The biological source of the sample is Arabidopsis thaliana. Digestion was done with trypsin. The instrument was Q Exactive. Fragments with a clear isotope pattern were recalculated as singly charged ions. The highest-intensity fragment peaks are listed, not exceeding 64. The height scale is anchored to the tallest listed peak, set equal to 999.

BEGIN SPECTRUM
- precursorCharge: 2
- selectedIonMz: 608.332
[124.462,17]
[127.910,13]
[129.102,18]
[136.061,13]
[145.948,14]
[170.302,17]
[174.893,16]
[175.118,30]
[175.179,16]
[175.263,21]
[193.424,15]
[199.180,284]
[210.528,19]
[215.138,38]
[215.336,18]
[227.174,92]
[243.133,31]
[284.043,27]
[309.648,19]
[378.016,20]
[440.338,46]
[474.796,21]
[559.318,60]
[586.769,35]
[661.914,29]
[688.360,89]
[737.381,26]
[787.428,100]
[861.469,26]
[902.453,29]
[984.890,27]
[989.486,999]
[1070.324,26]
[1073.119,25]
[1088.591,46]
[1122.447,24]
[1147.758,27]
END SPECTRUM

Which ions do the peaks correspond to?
[(175.118, "y1+"), (559.318, "y5+"), (688.360, "y6+"), (787.428, "y7+"), (902.453, "y8+"), (989.486, "y9+"), (227.174, "b2+"), (199.180, "a2+"), (215.138, "int EL-CO"), (243.133, "int EL")]

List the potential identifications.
{"LISDVELAAER": 0.99}